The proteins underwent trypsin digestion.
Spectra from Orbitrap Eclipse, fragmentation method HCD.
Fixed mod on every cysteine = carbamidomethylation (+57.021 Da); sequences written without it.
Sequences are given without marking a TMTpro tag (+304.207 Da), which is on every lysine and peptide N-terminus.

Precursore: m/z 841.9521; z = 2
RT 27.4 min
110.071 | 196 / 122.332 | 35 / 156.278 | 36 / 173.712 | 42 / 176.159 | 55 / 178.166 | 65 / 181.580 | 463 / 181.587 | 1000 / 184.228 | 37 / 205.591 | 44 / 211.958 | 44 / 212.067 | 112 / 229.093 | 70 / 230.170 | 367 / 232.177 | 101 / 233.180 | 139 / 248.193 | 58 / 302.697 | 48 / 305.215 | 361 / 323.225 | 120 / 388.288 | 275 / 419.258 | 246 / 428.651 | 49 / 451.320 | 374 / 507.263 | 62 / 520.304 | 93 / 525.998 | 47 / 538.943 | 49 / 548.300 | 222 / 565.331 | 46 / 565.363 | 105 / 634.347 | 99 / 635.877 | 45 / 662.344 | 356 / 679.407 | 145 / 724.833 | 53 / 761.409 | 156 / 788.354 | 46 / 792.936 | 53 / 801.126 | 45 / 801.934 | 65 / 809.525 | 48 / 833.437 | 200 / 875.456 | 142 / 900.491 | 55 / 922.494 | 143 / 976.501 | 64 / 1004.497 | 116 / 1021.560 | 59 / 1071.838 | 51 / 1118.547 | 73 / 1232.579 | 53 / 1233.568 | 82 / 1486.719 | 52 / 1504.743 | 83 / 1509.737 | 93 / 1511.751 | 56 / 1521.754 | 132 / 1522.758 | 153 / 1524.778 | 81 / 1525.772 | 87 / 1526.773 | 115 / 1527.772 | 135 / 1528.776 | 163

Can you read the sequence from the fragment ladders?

From precursor m/z 841.9521 and charge 2+, the neutral mass comes to 1681.890 Da.

y series from the C-terminal end, starting value H2O + H+ (19.018):
y1 451.320: +432.302 = K(+304.21)
y2 565.363: +114.043 = N
y3 679.407: +114.044 = N
y5 922.494: +243.087 = tentatively D + Q, or E + N, or G + W, order unknown
y6 1021.560: +99.066 = V
Final y -> MH+: 661.34 = residues left unassigned

Starting from a proton (1.007), the b series reads from the N-terminus:
b1 419.258: +418.251 = N with the terminal +304.21
b2 548.300: +129.042 = E
b3 662.344: +114.044 = N
b4 761.409: +99.065 = V
b5 875.456: +114.047 = N
b6 1004.497: +129.041 = E
b7 1118.547: +114.050 = N
b8 1232.579: +114.032 = N
Going from the last b ion to the whole peptide (MH+ minus water): 432.31 = K(+304.21)

The assignment is NENVNENNK, and calculation gives its mass as 1681.888 Da.

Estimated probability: 0.99
Annotated peaks: 305.215 is whole tag, 419.258 is b1, 451.320 is y1, 520.304 is a2, 548.300 is b2, 565.363 is y2, 634.347 is a3, 662.344 is b3, 679.407 is y3, 761.409 is b4, 833.437 is parent-NH3^2, 875.456 is b5, 922.494 is y5, 976.501 is a6, 1004.497 is b6, 1021.560 is y6, 1118.547 is b7, 1232.579 is b8